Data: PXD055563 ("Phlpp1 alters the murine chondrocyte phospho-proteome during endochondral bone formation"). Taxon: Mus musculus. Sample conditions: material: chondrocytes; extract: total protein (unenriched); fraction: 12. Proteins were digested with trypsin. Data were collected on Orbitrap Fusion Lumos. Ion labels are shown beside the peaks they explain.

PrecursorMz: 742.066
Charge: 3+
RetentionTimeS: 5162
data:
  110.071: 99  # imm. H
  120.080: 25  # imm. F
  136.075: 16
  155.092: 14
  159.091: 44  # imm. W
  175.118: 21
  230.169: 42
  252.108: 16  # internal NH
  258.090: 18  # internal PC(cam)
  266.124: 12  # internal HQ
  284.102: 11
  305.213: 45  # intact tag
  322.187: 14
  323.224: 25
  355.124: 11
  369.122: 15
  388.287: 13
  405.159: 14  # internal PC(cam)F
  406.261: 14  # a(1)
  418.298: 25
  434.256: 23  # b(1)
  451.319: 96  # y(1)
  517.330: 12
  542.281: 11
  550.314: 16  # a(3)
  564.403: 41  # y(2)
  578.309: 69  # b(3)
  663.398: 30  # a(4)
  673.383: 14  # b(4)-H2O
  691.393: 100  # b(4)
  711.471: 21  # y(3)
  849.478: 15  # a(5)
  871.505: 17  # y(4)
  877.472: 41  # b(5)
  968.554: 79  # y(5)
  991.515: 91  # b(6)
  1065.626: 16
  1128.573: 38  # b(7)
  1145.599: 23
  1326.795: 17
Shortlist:
1. (tmtpro)-EGSIWNHQPC(cam)FLK(tmtpro) (prob. 0.99)
Modified residues: a TMTpro tag on the N-terminus, carbamidomethylation on C10 and a TMTpro tag on K13
Calculated monoisotopic mass: 2223.1756 Da
Matched intensity: 77%
Cleavages seen: 11 of 12
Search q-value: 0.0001
Source protein: Vesicular integral-membrane protein VIP36 (Lman2, Q9DBH5)
Residues: 100-112
Taxon: Mus musculus
Order taken from the database: G2-S3